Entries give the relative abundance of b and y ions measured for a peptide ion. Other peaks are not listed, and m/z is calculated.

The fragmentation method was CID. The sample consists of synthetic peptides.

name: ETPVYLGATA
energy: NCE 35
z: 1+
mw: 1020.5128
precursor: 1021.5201
mz: [432.245, 590.282, 595.309, 703.366, 760.388, 791.430, 831.425, 932.472]
intensity: [5, 7, 18, 32, 13, 50, 100, 93]
label: ["y5", "b5", "y6", "b6", "b7", "y8", "b8", "b9"]

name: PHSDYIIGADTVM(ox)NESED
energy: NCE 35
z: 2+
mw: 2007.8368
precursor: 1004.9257
mz: [322.151, 350.119, 437.178, 477.738, 479.162, 593.205, 600.241, 708.827, 713.325, 740.240, 765.848, 826.409, 830.370, 839.309, 873.886, 883.431, 938.407, 940.356, 954.468, 956.399, 1055.383, 1069.495, 1126.421, 1170.543, 1183.442, 1269.611, 1296.526, 1409.610, 1416.646, 1530.689, 1572.673, 1659.732, 1746.764]
intensity: [1, 3, 9, 3, 3, 5, 15, 2, 55, 29, 6, 100, 24, 7, 15, 18, 38, 18, 66, 6, 17, 35, 9, 14, 78, 59, 54, 10, 19, 5, 4, 3, 1]
label: ["b3", "y3", "b4", "b9++", "y4", "y5", "b5", "b13++", "b6", "y6", "b14++", "b7", "b15++", "y7", "b16++", "b8", "b17++", "y8", "b9", "y17++", "y9", "b10", "y10", "b11", "y11", "b12", "y12", "y13", "b13", "b14", "y14", "b15", "b16"]

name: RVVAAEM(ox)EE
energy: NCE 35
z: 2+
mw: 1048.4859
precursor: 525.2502
mz: [213.645, 256.177, 277.103, 313.685, 355.245, 387.202, 424.138, 426.282, 451.724, 497.319]
intensity: [3, 16, 33, 3, 93, 13, 51, 41, 77, 100]
label: ["b4++", "b2", "y2", "b6++", "b3", "b7++", "y3", "b4", "b8++", "b5"]

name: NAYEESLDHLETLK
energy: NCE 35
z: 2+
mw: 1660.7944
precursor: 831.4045
mz: [260.197, 349.151, 361.245, 478.193, 490.287, 528.290, 592.812, 603.371, 607.236, 651.286, 657.333, 694.268, 701.810, 738.864, 740.430, 758.352, 774.383, 807.352, 855.457, 922.379, 968.541, 1055.573, 1059.438, 1172.522, 1184.616, 1301.564, 1313.658, 1402.612, 1476.722, 1515.696]
intensity: [2, 18, 14, 7, 16, 2, 5, 18, 8, 1, 10, 5, 4, 100, 42, 1, 21, 4, 53, 7, 28, 70, 16, 21, 59, 31, 54, 10, 14, 15]
label: ["y2", "b3", "y3", "b4", "y4", "y9++", "y10++", "y5", "b5", "b11++", "y11++", "b6", "b12++", "y12++", "y6", "b13++", "y13++", "b7", "y7", "b8", "y8", "y9", "b9", "b10", "y10", "b11", "y11", "b12", "y12", "b13"]

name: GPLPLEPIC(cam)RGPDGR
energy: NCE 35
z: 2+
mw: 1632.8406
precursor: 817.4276
mz: [232.140, 444.220, 465.732, 478.302, 501.242, 514.259, 607.345, 644.348, 657.343, 683.848, 701.861, 704.398, 730.372, 740.390, 788.917, 930.457, 1027.510, 1133.614, 1156.553, 1190.635, 1287.688, 1366.690, 1402.715, 1459.736]
intensity: [15, 2, 2, 2, 11, 12, 6, 1, 2, 43, 2, 3, 1, 8, 2, 2, 14, 7, 2, 2, 1, 3, 100, 3]
label: ["y2", "y4", "y8++", "b5", "y5", "y9++", "b6", "b12++", "y6", "y12++", "b13++", "b7", "b14++", "y13++", "y14++", "y8", "y9", "b10", "y10", "b11", "b12", "y12", "b13", "b14"]

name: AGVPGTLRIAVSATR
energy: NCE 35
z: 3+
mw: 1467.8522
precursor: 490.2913
mz: [228.134, 434.236, 468.785, 518.319, 533.304, 572.844, 621.370]
intensity: [5, 2, 3, 2, 2, 3, 100]
label: ["b3", "y4", "b10++", "b11++", "y5", "y11++", "y12++"]

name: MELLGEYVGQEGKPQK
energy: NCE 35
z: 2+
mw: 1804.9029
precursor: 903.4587
mz: [261.090, 275.171, 372.224, 374.174, 487.258, 500.319, 544.280, 557.341, 567.301, 631.822, 660.333, 673.323, 686.383, 716.875, 717.850, 773.417, 814.442, 830.406, 836.386, 837.938, 871.463, 935.454, 970.532, 992.476, 1120.534, 1133.595, 1249.577, 1262.638, 1306.598, 1319.659, 1432.743, 1434.693, 1531.746, 1545.827, 1659.805]
intensity: [5, 1, 38, 19, 3, 7, 3, 19, 3, 2, 14, 8, 13, 31, 1, 54, 8, 2, 12, 7, 100, 16, 44, 4, 8, 56, 14, 17, 5, 71, 12, 25, 2, 3, 3]
label: ["b2", "y2", "y3", "b3", "b4", "y4", "b5", "y5", "y10++", "y11++", "y12++", "b6", "y6", "y13++", "b13++", "y14++", "y7", "b15++", "b7", "y15++", "y8", "b8", "y9", "b9", "b10", "y10", "b11", "y11", "b12", "y12", "y13", "b13", "b14", "y14", "b15"]

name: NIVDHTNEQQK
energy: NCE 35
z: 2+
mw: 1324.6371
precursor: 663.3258
mz: [228.134, 275.171, 327.203, 374.185, 403.230, 442.230, 500.228, 526.244, 532.273, 549.762, 579.289, 590.273, 606.304, 646.315, 680.336, 747.363, 794.379, 884.422, 923.422, 999.449, 1051.480, 1098.517, 1179.539]
intensity: [20, 4, 17, 2, 9, 27, 14, 4, 14, 100, 16, 4, 14, 56, 10, 43, 7, 62, 24, 100, 21, 62, 19]
label: ["b2", "y2", "b3", "y6++", "y3", "b4", "y8++", "b9++", "y4", "y9++", "b5", "b10++", "y10++", "y5", "b6", "y6", "b7", "y7", "b8", "y8", "b9", "y9", "b10"]

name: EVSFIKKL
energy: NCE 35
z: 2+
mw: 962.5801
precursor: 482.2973
mz: [229.118, 260.197, 368.242, 388.292, 416.750, 417.776, 501.376, 648.444, 735.476, 832.493]
intensity: [11, 22, 44, 22, 67, 44, 22, 22, 100, 22]
label: ["b2", "y2", "y6++", "y3", "b7++", "y7++", "y4", "y5", "y6", "b7"]

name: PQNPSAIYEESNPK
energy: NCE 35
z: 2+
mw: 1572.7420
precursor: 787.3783
mz: [226.119, 244.166, 340.162, 358.208, 437.214, 445.241, 524.246, 574.283, 595.283, 617.801, 674.823, 703.326, 708.367, 738.852, 866.389, 871.431, 979.473, 1000.473, 1050.510, 1129.516, 1137.542, 1216.548, 1234.595, 1330.591, 1348.638]
intensity: [8, 4, 33, 3, 2, 7, 2, 7, 6, 4, 10, 12, 14, 5, 40, 4, 25, 4, 11, 4, 8, 4, 100, 10, 72]
label: ["b2", "y2", "b3", "y3", "b4", "y4", "b5", "y5", "b6", "y11++", "y12++", "y6", "b7", "y13++", "y7", "b8", "y8", "b9", "y9", "b10", "y10", "b11", "y11", "b12", "y12"]

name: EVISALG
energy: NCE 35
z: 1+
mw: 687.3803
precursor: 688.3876
mz: [342.202, 347.193, 429.234, 460.277, 500.271, 613.356]
intensity: [3, 4, 3, 5, 37, 100]
label: ["b3", "y4", "b4", "y5", "b5", "b6"]

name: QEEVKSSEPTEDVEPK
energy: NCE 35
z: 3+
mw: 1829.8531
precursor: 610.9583
mz: [244.166, 258.108, 373.208, 409.201, 457.727, 459.214, 472.277, 486.219, 507.741, 522.248, 558.264, 565.764, 587.304, 673.328, 680.299, 701.346, 716.346, 722.862, 729.833, 787.383, 788.378, 794.355, 817.394, 842.881, 851.905, 914.447, 917.421]
intensity: [33, 2, 3, 2, 100, 7, 31, 3, 3, 3, 5, 3, 16, 17, 10, 5, 21, 14, 5, 29, 10, 17, 17, 5, 5, 43, 9]
label: ["y2", "b2", "y3", "y7++", "y8++", "b8++", "y4", "b4", "b9++", "y9++", "b10++", "y10++", "y5", "y12++", "b12++", "b6", "y6", "y13++", "b13++", "y14++", "b7", "b14++", "y7", "b15++", "y15++", "y8", "b8"]

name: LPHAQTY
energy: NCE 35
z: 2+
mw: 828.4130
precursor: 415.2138
mz: [182.081, 211.144, 283.129, 324.677, 348.203, 358.672, 482.225, 547.299, 619.283, 648.346, 716.336]
intensity: [64, 5, 51, 10, 7, 4, 2, 47, 3, 100, 6]
label: ["y1", "b2", "y2", "b6++", "b3", "y6++", "y4", "b5", "y5", "b6", "y6"]

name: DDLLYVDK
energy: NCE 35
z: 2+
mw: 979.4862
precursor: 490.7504
mz: [231.061, 262.140, 344.145, 361.208, 375.723, 433.237, 457.229, 524.271, 620.293, 637.356, 719.361, 750.440, 834.388]
intensity: [21, 8, 41, 17, 6, 1, 49, 100, 13, 84, 10, 63, 4]
label: ["b2", "y2", "b3", "y3", "y6++", "y7++", "b4", "y4", "b5", "y5", "b6", "y6", "b7"]